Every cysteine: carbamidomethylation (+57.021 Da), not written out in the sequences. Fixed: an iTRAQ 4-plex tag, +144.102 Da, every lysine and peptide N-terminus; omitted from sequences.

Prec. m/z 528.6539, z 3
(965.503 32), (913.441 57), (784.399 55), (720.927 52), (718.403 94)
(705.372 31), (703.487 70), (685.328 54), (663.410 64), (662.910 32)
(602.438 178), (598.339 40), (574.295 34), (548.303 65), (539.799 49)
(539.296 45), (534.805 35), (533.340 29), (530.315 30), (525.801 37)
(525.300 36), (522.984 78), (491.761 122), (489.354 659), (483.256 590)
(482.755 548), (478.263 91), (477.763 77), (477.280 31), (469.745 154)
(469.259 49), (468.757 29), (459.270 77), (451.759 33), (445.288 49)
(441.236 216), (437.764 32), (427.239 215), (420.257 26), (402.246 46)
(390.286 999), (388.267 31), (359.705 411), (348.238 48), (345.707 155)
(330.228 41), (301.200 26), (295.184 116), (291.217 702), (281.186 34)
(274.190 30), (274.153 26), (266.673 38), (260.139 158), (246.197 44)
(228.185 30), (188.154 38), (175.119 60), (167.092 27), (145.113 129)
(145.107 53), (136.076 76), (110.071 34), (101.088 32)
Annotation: y1 (291.217), y2 (390.286), y3 (489.354), y4 (602.438), y5 (703.487), y9++ (662.910), b1 (260.139), b2++ (266.673), b3++ (295.184), b4 (718.403), b4++ (359.705), b5++ (441.236), b6++ (491.761), b7++ (548.303), y1-NH3 (274.190), b6-H2O++ (482.755), b7-H2O++ (539.296), p-NH3+++ (522.984), KG internal (330.228), KGE internal (459.270), imm Y (136.076), b6-H2O++ 13C (483.256), b7-H2O++ 13C (539.799)
Best match: DKGEYTLVVK
Posterior probability: 99%
Modifications: only the fixed ones
Monoisotopic mass: 1582.9296 Da
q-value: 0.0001

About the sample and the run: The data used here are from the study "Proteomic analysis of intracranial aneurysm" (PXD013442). Material from Homo sapiens was analysed. Sample conditions: material: brain vessel tissue; groups in itraq mix: control and three intracranial aneurysm subgroups (pooled). The digesting enzyme was trypsin. MS2 spectra: HCD, acquired on LTQ Orbitrap.